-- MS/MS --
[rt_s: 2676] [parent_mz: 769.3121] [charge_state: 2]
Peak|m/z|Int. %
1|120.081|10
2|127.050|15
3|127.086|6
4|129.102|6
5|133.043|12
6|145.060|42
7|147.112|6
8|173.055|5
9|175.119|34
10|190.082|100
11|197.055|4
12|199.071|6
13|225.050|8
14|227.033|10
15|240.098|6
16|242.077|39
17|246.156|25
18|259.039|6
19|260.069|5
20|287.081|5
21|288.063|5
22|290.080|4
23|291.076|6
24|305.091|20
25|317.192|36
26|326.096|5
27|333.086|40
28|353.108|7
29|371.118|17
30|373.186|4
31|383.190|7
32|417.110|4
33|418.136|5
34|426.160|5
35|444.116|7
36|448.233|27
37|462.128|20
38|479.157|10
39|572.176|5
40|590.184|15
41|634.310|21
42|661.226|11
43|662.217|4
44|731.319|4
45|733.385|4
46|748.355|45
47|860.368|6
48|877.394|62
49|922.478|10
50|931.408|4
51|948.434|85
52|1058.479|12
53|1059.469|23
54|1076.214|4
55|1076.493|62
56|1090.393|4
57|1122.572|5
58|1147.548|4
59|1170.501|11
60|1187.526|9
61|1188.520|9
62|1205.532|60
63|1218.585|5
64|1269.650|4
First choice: [+57.0215]-DC[+57.0215]EQAENWMAAR - 80%; or D[+57.0215]C[+57.0215]EQAENWMAAR - 5%
Source protein: Spectrin alpha chain, non-erythrocytic 1 (SPTAN1, Q13813)
Location: 1453-1464
Neutral mass: 1536.610 Da
Peak assignments under the best match:
ion	m/z
C(cam) immonium	133.043
a1	145.060
b1	173.055
y1	175.119
y2	246.156
int. C[+57.0215]E	290.080
a2	305.091
y3	317.192
b2	333.086
int. C[+57.0215]EQ	418.136
b3-H2O	444.116
y4	448.233
b3	462.128
b4-H2O	572.176
b4	590.184
y5	634.310
b5	661.226
y6	748.355
y7-NH3	860.368
y7	877.394
y8-NH3	931.408
y8	948.434
y9-H2O	1058.479
y9-NH3	1059.469
y9	1076.493
b8	1090.393
y10-H2O	1187.526
y10-H2O 13C	1188.520
y10	1205.532

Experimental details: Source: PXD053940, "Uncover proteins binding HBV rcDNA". Species of origin: Homo sapiens. The sample: strain: HepG2-NTCP-K7; material: cell extract; time: 5 min; extract: streptavidin bead pull-down, urea elution. Proteolytic enzyme: trypsin. Measured on Orbitrap Exploris 480 (HCD).